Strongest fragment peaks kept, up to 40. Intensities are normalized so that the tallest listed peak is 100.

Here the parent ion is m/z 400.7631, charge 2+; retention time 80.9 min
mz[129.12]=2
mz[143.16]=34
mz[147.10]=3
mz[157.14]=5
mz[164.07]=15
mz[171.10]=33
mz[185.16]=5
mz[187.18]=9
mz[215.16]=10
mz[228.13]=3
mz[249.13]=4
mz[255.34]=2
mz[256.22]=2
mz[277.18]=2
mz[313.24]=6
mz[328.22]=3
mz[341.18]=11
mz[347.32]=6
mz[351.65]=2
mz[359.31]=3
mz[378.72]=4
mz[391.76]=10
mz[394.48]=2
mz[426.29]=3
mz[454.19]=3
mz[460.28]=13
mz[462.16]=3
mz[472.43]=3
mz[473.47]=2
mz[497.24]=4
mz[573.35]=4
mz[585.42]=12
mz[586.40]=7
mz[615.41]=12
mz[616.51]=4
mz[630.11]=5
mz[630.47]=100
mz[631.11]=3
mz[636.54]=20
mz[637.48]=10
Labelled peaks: y1 +K = 147.10, y3 +SL = 347.32, y4 +L = 460.28, y5 +I = 573.35, y6 +G = 630.47, b2 +GI = 171.10, b3 +G = 228.13, b4 +I = 341.18, b5 +L = 454.19, y1-H2O = 129.12, a2 = 143.16, a4 = 313.24, a5 = 426.29, precursor-H2O++ = 391.76
Candidate peptides:
1. GIGILSLK	0.99
Mods: none; Molecular formula: C37H69N9O10; Error: -6.4 ppm; Explained intensity: 60%; Bond coverage: 5 of 7; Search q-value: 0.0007; Source protein: TOG domain-containing protein (AB1Y20_001981, A0AB34J849); Protein positions: 1391-1398; Protein's organism: Prymnesium parvum; Neutral mass: 799.512 Da

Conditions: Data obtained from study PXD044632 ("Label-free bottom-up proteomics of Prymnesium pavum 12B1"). The sample material stems from Prymnesium parvum. Peptides were produced with trypsin as the protease. Fragmentation was carried out by CID, with Orbitrap Fusion as the instrument. Expect fragment mass errors of up to 0.5 m/z.